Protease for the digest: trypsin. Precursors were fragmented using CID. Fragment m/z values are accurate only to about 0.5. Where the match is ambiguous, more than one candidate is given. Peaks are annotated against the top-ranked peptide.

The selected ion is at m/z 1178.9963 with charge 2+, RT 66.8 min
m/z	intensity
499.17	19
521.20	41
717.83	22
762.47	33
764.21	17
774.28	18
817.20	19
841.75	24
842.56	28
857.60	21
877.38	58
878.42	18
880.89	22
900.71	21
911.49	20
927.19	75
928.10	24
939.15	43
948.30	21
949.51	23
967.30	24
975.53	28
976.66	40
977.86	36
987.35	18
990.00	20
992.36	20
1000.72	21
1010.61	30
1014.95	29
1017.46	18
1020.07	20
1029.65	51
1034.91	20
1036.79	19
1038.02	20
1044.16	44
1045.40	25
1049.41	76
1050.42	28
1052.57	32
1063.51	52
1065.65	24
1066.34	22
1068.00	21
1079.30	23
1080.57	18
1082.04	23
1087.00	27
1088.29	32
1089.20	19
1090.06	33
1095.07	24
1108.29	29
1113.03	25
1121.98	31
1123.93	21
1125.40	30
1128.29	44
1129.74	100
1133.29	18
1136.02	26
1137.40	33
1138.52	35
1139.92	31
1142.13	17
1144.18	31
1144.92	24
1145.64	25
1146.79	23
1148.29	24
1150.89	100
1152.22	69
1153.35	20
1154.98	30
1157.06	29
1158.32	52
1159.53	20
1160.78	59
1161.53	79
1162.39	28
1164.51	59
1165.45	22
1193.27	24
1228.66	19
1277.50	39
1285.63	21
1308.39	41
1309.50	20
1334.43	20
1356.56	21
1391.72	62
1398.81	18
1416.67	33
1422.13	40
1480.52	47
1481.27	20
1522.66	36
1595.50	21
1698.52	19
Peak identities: 521.20 y4, 762.47 y7, 877.38 y8, 992.36 y9, 1049.41 y10, 1164.51 y11, 1277.50 y12, 1391.72 y13, 1522.66 y14, 949.51 y18++, 1029.65 y19++, 764.21 b7, 1193.27 b11, 1308.39 b12, 1480.52 b14, 1595.50 b15, 499.17 b5-H2O, 817.20 b8-H2O, 948.30 b9-H2O, 878.42 y8 M+1, 1050.42 y10 M+1, 1165.45 y11 M+1, 1309.50 b12 M+1
First choice: EGIC(cam)GSC(cam)AMNIDGDN(deam)GLAC(cam)LTK (0.98)
Chemical formula: C92H153N27O37S4
Backbone bonds with an ion: 12 of 21
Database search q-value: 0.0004
Precursor neutral mass: 2355.978 Da
Residues whose order the peaks leave open: E1-I3, G5-C7, G16-A18, C19-K22